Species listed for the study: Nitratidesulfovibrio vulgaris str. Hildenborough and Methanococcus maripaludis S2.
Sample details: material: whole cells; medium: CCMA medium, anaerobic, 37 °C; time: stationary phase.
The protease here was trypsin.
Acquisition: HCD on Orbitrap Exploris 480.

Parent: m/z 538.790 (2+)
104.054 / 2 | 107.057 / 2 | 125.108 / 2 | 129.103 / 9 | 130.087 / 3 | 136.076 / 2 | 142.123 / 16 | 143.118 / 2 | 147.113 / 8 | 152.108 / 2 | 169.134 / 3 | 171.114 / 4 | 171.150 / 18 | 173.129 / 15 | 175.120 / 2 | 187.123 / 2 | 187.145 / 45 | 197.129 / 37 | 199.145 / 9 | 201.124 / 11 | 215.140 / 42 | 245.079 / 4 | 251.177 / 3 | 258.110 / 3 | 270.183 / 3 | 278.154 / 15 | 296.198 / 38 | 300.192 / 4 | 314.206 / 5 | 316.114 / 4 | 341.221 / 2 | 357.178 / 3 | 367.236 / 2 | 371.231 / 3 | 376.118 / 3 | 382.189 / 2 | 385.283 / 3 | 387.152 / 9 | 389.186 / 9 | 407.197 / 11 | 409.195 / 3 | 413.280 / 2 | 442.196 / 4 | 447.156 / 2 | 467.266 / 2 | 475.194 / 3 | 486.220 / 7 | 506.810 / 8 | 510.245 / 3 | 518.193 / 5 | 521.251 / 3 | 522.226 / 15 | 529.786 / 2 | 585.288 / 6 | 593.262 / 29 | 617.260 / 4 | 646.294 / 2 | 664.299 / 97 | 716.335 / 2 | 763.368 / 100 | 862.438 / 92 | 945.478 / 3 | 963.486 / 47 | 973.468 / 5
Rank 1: ITVVAADEMK
Assignment confidence: 99%
Alternatives: -
Modified residues: none
Monoisotopic mass: 1075.5583 Da
Matched intensity: 89%
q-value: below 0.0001
From protein: Nucleotide-binding protein DVU_1981 (DVU_1981, Q72AL1)
Measured neutral mass: 1075.565 Da
Fragment annotation: 147.11 -> y1 | 278.15 -> y2 | 407.20 -> y3 | 522.23 -> y4 | 593.26 -> y5 | 664.30 -> y6 | 763.37 -> y7 | 382.19 -> y7^2 | 862.44 -> y8 | 963.49 -> y9 | 215.14 -> b2 | 314.21 -> b3 | 413.28 -> b4 | 129.10 -> y1-H2O | 130.09 -> y1-NH3 | 389.19 -> y3-H2O | 646.29 -> y6-H2O | 945.48 -> y9-H2O | 197.13 -> b2-H2O | 296.20 -> b3-H2O | 187.15 -> a2 | 385.28 -> a4 | 529.79 -> parent-H2O^2 | 143.12 -> int. VA-CO | 171.11 -> int. VA | 171.15 -> int. VV-CO | 173.13 -> int. TV-CO | 199.15 -> int. VV | 201.12 -> int. TV | 245.08 -> int. DE | 258.11 -> int. AAD | 270.18 -> int. VVA | 300.19 -> int. TVV | 316.11 -> int. ADE | 341.22 -> int. VVAA | 357.18 -> int. VAAD | 371.23 -> int. TVVA | 376.12 -> int. DEM | 387.15 -> int. AADE | 447.16 -> int. ADEM | 104.05 -> M immonium